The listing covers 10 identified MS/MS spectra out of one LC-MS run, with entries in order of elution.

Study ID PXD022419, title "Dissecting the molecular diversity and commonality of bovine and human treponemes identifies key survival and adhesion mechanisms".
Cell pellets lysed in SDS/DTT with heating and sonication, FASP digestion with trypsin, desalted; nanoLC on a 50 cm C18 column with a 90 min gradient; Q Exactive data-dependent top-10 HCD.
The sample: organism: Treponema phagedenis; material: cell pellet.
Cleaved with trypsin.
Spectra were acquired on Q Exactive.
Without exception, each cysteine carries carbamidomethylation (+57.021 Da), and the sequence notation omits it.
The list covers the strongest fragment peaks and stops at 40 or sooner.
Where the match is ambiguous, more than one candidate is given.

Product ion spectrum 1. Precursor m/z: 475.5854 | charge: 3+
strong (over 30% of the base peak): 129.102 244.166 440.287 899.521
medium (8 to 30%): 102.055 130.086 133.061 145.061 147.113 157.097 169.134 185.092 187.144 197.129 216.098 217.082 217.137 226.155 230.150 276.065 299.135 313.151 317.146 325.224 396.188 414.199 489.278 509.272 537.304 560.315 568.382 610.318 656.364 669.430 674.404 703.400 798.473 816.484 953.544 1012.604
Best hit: DEQVHILEEGKK
Certainty: 90%
Alternatives: nothing close
Mass error: +2.6 ppm
Fragment ions: 129.102 (y1-H2O), 798.473 (y7-H2O), 147.113 (y1), 102.055 (imm E), 703.400 (y6), 130.086 (y1-NH3), 953.544 (y8), 217.082 (a2), 816.484 (y7)

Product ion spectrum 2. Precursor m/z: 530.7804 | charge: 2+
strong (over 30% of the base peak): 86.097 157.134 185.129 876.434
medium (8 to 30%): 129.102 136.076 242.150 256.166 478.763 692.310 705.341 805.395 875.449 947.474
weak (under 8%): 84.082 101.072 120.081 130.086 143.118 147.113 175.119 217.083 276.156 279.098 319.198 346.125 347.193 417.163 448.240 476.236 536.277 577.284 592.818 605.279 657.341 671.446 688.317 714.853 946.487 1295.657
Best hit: IAALSEEAEK
Certainty: 99%
Alternatives: nothing close
Mass error: +1.4 ppm
Source protein: Nuclease SbcCD subunit C (sbcC, A0AAE6M7S3)
Fragment ions: 86.097 (imm L/I), 157.134 (a2), 185.129 (b2), 876.434 (y8), 692.310 (y6), 947.474 (y9), 805.395 (y7), 256.166 (b3), 129.102 (y1-H2O), 147.113 (y1), 347.193 (y3), 476.236 (y4), 84.082 (imm K-NH3), 605.279 (y5), 346.125 (int SEE), 417.163 (int SEEA), 217.083 (int SE), 130.086 (y1-NH3), 276.156 (y2)

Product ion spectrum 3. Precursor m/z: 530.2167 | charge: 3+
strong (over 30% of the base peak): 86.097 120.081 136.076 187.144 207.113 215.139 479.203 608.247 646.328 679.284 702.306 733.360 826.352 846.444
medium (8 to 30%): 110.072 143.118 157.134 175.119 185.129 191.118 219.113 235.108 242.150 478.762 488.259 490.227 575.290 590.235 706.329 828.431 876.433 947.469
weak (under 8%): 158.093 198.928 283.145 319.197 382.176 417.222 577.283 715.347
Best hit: EDAM(ox)TWHPDAEDR
Certainty: 90%
Alternatives: nothing close
Mass error: +1.4 ppm
Source protein: 1-acyl-sn-glycerol-3-phosphate acyltransferase (FUT82_00990, A0A0B7GYV1)
Fragment ions: 702.306 (y6), 175.119 (y1), 110.072 (imm H), 490.227 (y4), 158.093 (y1-NH3)
Probable co-eluting peptide: TLLSASAGNAR/2 at m/z 530.79, with 215.139 (b2), 417.222 (y4), 488.259 (y5), 575.290 (y6), 646.328 (y7), 733.360 (y8), 846.444 (y9)

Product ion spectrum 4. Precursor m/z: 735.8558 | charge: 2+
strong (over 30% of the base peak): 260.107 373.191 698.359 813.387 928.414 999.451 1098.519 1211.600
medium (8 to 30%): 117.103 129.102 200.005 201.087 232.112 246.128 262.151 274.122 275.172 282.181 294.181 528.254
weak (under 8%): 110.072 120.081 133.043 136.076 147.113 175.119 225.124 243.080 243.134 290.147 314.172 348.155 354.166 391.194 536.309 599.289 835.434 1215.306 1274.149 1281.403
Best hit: VCIVADDVAHESR
Certainty: 99%
Alternatives: nothing close
Mass error: +2.6 ppm
Fragment ions: 999.451 (y9), 1098.519 (y10), 260.107 (b2), 1211.600 (y11), 928.414 (y8), 698.359 (y6), 813.387 (y7), 373.191 (b3), 246.128 (int CI-CO), 232.112 (a2), 262.151 (y2), 528.254 (y4), 274.122 (int CI), 599.289 (y5), 391.194 (y3), 110.072 (imm H), 175.119 (y1), 133.043 (imm C(cam))

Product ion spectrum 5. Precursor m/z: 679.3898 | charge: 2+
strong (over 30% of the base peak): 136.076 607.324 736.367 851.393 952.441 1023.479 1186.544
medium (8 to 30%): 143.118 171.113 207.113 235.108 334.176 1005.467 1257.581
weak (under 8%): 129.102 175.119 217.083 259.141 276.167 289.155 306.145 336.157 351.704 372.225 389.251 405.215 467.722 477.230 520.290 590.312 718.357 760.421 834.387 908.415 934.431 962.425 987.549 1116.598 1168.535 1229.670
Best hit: KLENIGLLSGGEK
Certainty: 90%
Alternatives: nothing close
Mass error: +2.8 ppm
Fragment ions: 129.102 (y1-H2O), 760.421 (y8), 1116.598 (y11), 477.230 (y5), 987.549 (y10), 590.312 (y6), 1229.670 (y12)

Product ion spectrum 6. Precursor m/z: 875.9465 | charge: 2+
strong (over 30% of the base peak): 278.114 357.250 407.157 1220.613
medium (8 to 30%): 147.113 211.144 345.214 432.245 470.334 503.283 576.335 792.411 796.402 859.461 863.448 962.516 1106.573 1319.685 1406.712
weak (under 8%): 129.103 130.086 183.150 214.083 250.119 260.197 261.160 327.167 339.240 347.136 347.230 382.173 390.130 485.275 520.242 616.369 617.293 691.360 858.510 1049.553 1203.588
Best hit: GSSISVNGSVATDTQSLK
Certainty: 99%
Alternatives: nothing close
Mass error: +2.3 ppm
Source protein: Outer membrane protein assembly factor BamA (yaeT, A0A0B7GPX9)
Fragment ions: 1220.613 (y12), 863.448 (y8), 1106.573 (y11), 1406.712 (y14), 147.113 (y1), 576.335 (y5), 792.411 (y7), 962.516 (y9), 1319.685 (y13), 214.083 (b3-H2O), 1049.553 (y10), 260.197 (y2), 1203.588 (y12-NH3), 691.360 (y6), 129.103 (y1-H2O), 347.230 (y3), 130.086 (y1-NH3), 327.167 (b4-H2O)

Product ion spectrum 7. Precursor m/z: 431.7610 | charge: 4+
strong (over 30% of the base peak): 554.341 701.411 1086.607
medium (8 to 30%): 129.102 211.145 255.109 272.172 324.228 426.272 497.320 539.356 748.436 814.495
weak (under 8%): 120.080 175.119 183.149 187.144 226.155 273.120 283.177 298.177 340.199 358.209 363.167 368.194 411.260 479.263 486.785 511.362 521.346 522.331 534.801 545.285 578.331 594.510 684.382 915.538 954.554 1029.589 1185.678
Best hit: KSPILVGGGTIFGPKPR
Certainty: 99%
Alternatives: nothing close
Mass error: +0.2 ppm
Source protein: Large ribosomal subunit protein uL4 (rplD, A0A0B7H216)
Fragment ions: 701.411 (y6), 554.341 (y5), 1086.607 (y11), 814.495 (y7), 539.356 (b5), 497.320 (y4), 426.272 (b4), 324.228 (int PIL), 272.172 (y2), 211.145 (int PI), 1029.589 (y10), 273.120 (int GGGT), 521.346 (b5-H2O), 183.149 (int PI-CO), 915.538 (y8), 120.080 (imm F), 226.155 (int PK), 954.554 (y9-H2O), 298.177 (int SPI), 684.382 (y6-NH3), 511.362 (a5), 283.177 (int GPK), 1185.678 (y12), 534.801 (y11-H2O 2+), 411.260 (int SPIL), 486.785 (y9 2+), 175.119 (y1), 522.331 (b5-NH3)

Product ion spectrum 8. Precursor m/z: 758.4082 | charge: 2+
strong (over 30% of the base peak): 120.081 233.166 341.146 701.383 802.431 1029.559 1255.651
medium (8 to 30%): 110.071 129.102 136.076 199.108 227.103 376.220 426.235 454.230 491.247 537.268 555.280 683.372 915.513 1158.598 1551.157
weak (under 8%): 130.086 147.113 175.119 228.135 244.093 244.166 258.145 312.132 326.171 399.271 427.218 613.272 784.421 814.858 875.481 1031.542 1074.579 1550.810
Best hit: FIPENITPIDTQK
Certainty: 99%
Alternatives: nothing close
Mass error: +2.5 ppm
Source protein: Uncharacterized protein (TPHV1_360002, A0A0B7GUX9)
Fragment ions: 701.383 (y6), 802.431 (y7), 341.146 (int PEN), 1029.559 (y9), 120.081 (imm F), 1255.651 (y11), 233.166 (a2), 227.103 (int PE), 199.108 (int TP), 426.235 (int NITP), 129.102 (y1-H2O), 376.220 (y3), 555.280 (int PENIT), 915.513 (y8), 454.230 (int IPEN), 491.247 (y4), 1158.598 (y10), 683.372 (y6-H2O), 147.113 (y1), 258.145 (y2-NH3), 228.135 (int NI), 130.086 (y1-NH3), 784.421 (y7-H2O), 326.171 (int PID), 244.093 (int EN), 427.218 (int TPID)

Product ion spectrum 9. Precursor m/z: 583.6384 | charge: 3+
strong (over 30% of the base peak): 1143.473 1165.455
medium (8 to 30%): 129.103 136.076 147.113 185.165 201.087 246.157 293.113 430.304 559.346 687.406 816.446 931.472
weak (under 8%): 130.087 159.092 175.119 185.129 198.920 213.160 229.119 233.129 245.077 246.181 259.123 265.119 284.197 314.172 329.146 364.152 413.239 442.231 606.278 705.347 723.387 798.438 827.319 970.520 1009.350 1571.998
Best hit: VLAEYELDEGAEALVK
Certainty: 99%
Alternatives: nothing close
Mass error: +3.1 ppm
Source protein: DNA-directed RNA polymerase subunit beta' (rpoC, A0AAE6M8H3)
Fragment ions: 687.406 (y7), 136.076 (imm Y), 931.472 (y9), 185.165 (a2), 816.446 (y8), 430.304 (y4), 559.346 (y5), 147.113 (y1), 129.103 (y1-H2O), 213.160 (b2), 314.172 (int LAE), 130.087 (y1-NH3), 413.239 (b4), 705.347 (b6), 246.181 (y2), 329.146 (int GAEA), 364.152 (int AEY), 284.197 (b3), 798.438 (y8-H2O)

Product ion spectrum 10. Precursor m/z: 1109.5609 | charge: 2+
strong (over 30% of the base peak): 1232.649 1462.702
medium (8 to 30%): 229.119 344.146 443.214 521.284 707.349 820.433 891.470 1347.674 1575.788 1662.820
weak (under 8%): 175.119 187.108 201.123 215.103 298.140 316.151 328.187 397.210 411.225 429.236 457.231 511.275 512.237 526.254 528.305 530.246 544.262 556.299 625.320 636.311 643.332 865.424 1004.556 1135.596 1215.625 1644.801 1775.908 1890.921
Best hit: VDIDLSIDDPMLALADQFAR
Certainty: 99%
Alternatives: nothing close
Mass error: +3.8 ppm
Source protein: (R)-2-hydroxyglutaryl-CoA dehydratase subunit beta (hgdB, A0A0B7GRP3)
Fragment ions: 1232.649 (y11), 1462.702 (y13), 1662.820 (y15), 521.284 (y4), 1347.674 (y12), 891.470 (y8), 1575.788 (y14), 443.214 (b4), 820.433 (y7), 344.146 (int DID), 229.119 (int DI), 707.349 (y6), 1004.556 (y9), 201.123 (int LS), 636.311 (y5), 215.103 (b2), 625.320 (b6-H2O), 1775.908 (y16), 328.187 (b3), 298.140 (int DLS-H2O), 457.231 (int DIDL), 316.151 (int DLS), 1135.596 (y10), 175.119 (y1), 1215.625 (y11-NH3), 429.236 (int IDLS), 1890.921 (y17), 556.299 (b5), 643.332 (b6), 187.108 (a2), 1644.801 (y15-H2O), 528.305 (a5)